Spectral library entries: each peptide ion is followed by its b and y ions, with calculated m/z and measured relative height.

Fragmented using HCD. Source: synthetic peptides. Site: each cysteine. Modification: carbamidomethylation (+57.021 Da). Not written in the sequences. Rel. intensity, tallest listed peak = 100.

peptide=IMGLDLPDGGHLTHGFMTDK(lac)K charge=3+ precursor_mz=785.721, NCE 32
BEGIN PEAKS
856.907;100 = y15^2
302.153;72 = b3
347.229;68 = y2
750.867;56 = y13^2
898.434;54 = y7
1056.015;52 = y19^2
245.132;51 = b2
147.113;48 = y1
970.962;37 = y17^2
694.344;32 = y5
660.834;28 = b13^2
1035.493;28 = y8
563.304;26 = y4
530.264;24 = b5
841.412;23 = y6
913.449;22 = y16^2
1136.541;19 = y9
1249.625;15 = y10
1320.662;12 = b13
518.250;11 = y8^2
1027.504;7 = y18^2
1443.705;2 = y12
1500.726;2 = y13
1106.530;2 = b11
643.348;1 = b6
1121.535;1 = y20^2
610.311;1 = b12^2
END PEAKS

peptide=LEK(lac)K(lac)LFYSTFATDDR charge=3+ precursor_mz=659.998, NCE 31
BEGIN PEAKS
577.258;100 = y5
175.119;99 = y1
290.146;84 = y2
724.326;61 = y6
443.250;59 = b3
506.221;54 = y4
912.406;51 = y8
643.366;43 = b4
903.519;40 = b6
756.450;31 = b5
825.374;30 = y7
405.173;26 = y3
1075.469;17 = y9
243.134;11 = b2
322.187;10 = b4^2
378.729;9 = b5^2
533.795;7 = b7^2
413.190;6 = y7^2
289.132;3 = y5^2
668.314;3 = y11^2
701.369;1 = b10^2
456.707;1 = y8^2
1066.582;1 = b7
538.238;1 = y9^2
END PEAKS

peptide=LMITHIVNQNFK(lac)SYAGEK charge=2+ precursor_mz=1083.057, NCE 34
BEGIN PEAKS
596.323;100 = b5
147.113;84 = y1
333.177;83 = y3
1456.707;81 = y12
404.214;68 = y4
709.407;63 = b6
654.309;61 = y6
1357.638;49 = y11
854.425;48 = y7
245.132;47 = b2
567.277;40 = y5
1569.791;39 = y13
1311.688;28 = b11
1001.494;24 = y8
808.475;22 = b7
459.264;20 = b4
358.216;19 = b3
1243.595;19 = y10
853.928;18 = y14^2
END PEAKS

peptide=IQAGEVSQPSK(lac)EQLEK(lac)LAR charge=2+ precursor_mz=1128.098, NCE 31
BEGIN PEAKS
1442.785;100 = y11
242.150;31 = b2
175.119;25 = y1
1657.875;25 = y13
813.410;22 = b8
598.320;22 = b6
499.251;19 = b5
359.240;15 = y3
313.187;14 = b3
688.399;14 = y5
1058.584;13 = y8
1570.844;13 = y12
246.156;11 = y2
929.541;11 = y7
559.356;9 = y4
685.352;8 = b7
721.896;7 = y11^2
1258.700;5 = y9
801.483;5 = y6
370.208;5 = b4
599.309;4 = b11^2
1756.944;4 = y14
1007.526;4 = y17^2
1454.712;4 = b13
1345.732;3 = y10
878.976;3 = y14^2
1885.987;2 = y15
785.925;2 = y12^2
1326.654;2 = b12
1071.556;1 = y18^2
1943.008;1 = y16
1696.839;1 = b15
1197.611;1 = b11
1041.042;1 = b18^2
910.463;1 = b9
1005.523;1 = b17^2
829.441;1 = y13^2
END PEAKS

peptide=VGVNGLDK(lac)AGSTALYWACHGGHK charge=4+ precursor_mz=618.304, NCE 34
BEGIN PEAKS
655.341;100 = b7
398.215;97 = y4
147.113;75 = y1
370.208;68 = b4
855.457;67 = b8
318.145;65 = y8^3
540.314;65 = b6
535.274;60 = y5
157.097;45 = b2
772.857;43 = y14^2
256.166;29 = b3
341.193;25 = y3
END PEAKS

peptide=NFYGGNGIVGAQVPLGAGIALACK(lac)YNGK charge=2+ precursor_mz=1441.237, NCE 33
BEGIN PEAKS
481.241;100 = y4
262.119;95 = b2
318.177;88 = y3
681.357;86 = y5
425.182;85 = b3
710.289;43 = b7
912.424;42 = y7
END PEAKS

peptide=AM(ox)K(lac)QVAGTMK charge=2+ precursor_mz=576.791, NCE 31
BEGIN PEAKS
934.503;100 = y8
606.328;55 = y6
507.260;51 = y5
734.387;39 = y7
436.222;39 = y4
147.113;36 = y1
219.080;29 = b2
278.153;25 = y2
717.360;24 = b6
419.196;21 = b3
541.273;19 = y9^2
467.755;19 = y8^2
379.201;12 = y3
547.254;7 = b4
646.323;6 = b5
359.184;3 = b6^2
875.429;1 = b8
503.738;1 = b9^2
387.694;1 = b7^2
1006.470;1 = b9
END PEAKS

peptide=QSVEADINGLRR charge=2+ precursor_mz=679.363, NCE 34
BEGIN PEAKS
364.730;100 = y6^2
175.119;77 = y1
728.453;63 = y6
457.762;49 = y8^2
216.098;29 = b2
1183.607;19 = b11
914.517;18 = y8
571.817;18 = y10^2
1043.559;17 = y9
615.369;15 = y5
315.166;14 = b3
630.273;14 = b6
843.480;13 = y7
522.283;10 = y9^2
1142.628;8 = y10
615.333;8 = y11^2
501.326;8 = y4
444.209;8 = b4
422.243;8 = y7^2
592.307;5 = b11^2
1229.660;4 = y11
331.220;4 = y2
END PEAKS

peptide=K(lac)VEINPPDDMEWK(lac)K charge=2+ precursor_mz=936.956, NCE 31
BEGIN PEAKS
1217.551;100 = y9
429.234;94 = b3
300.192;85 = b2
1331.594;50 = y10
609.279;37 = y9^2
542.318;31 = b4
347.229;26 = y2
1120.498;25 = y8
147.113;23 = y1
533.308;23 = y3
656.361;18 = b5
908.418;12 = y6
662.351;11 = y4
793.391;9 = y5
1444.678;7 = y11
512.226;5 = y7^2
483.251;4 = b8^2
1023.445;4 = y7
560.753;3 = y8^2
606.284;2 = b10^2
670.806;2 = b11^2
1211.561;1 = b10
END PEAKS

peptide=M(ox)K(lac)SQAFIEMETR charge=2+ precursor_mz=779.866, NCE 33
BEGIN PEAKS
1211.573;100 = y10
996.482;51 = y8
925.445;50 = y7
348.159;42 = b2
1124.541;35 = y9
778.376;29 = y6
665.292;28 = y5
276.167;25 = y2
536.250;19 = y4
435.191;11 = b3
175.119;9 = y1
405.209;9 = y3
1411.689;6 = y11
634.286;4 = b5
563.249;3 = b4
END PEAKS

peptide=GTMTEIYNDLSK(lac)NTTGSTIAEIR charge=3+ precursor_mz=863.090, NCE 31
BEGIN PEAKS
175.119;100 = y1
846.468;66 = y8
601.367;47 = y5
1225.541;39 = b11
947.516;31 = y9
899.912;23 = b16^2
288.203;20 = y2
633.291;20 = b6
520.207;20 = b5
417.246;20 = y3
1162.606;20 = y11
1048.563;13 = y10
789.446;11 = y7
702.414;9 = y6
391.165;7 = b4
159.076;6 = b2
1025.424;4 = b9
1150.534;4 = b21^2
1449.754;3 = y13
1050.494;2 = b19^2
1362.722;2 = y12
796.355;1 = b7
943.428;1 = b17^2
END PEAKS

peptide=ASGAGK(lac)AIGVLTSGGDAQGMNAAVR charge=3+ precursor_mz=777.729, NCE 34
BEGIN PEAKS
718.366;100 = y7
846.425;46 = y8
1146.532;30 = y12
1233.564;27 = y13
917.462;25 = y9
175.119;24 = y1
1098.615;24 = b12
884.484;21 = b10
1089.511;18 = y11
530.305;18 = y5
1334.612;17 = y14
544.273;15 = b6
661.345;15 = y6
728.394;14 = b8
615.310;13 = b7
785.415;12 = b9
345.224;10 = y3
416.262;9 = y4
1032.489;9 = y10
274.187;8 = y2
997.568;6 = b11
216.098;5 = b3
159.076;4 = b2
287.135;4 = b4
1447.696;3 = y15
499.287;2 = b11^2
901.441;2 = b20^2
549.811;2 = b12^2
END PEAKS

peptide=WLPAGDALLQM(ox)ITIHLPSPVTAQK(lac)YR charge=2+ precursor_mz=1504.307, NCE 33
BEGIN PEAKS
1218.648;100 = y10
1468.791;32 = y12
1331.732;26 = y11
1034.563;11 = y8
175.119;10 = y1
1581.875;10 = y13
1682.922;9 = y14
838.442;8 = y6
824.430;8 = b8
300.171;5 = b2
1121.595;5 = y9
338.182;5 = y2
737.394;5 = y5
937.510;4 = y7
937.514;4 = b9
538.298;4 = y3
666.357;4 = y4
711.346;4 = b7
1796.006;3 = y15
1184.656;2 = y20^2
END PEAKS

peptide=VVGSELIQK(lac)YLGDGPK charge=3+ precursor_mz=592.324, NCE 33
BEGIN PEAKS
749.383;100 = y7
301.187;77 = y3
586.320;68 = y6
473.235;61 = y5
949.499;61 = y8
1077.557;45 = y9
199.144;28 = b2
585.324;23 = b6
147.113;16 = y1
1190.642;16 = y10
244.166;14 = y2
472.240;13 = b5
416.214;10 = y4
698.408;9 = b7
826.467;7 = b8
475.253;5 = y8^2
375.195;4 = y7^2
539.282;4 = y9^2
1303.726;4 = y11
343.198;3 = b4
256.166;3 = b3
1026.583;3 = b9
293.663;2 = y6^2
END PEAKS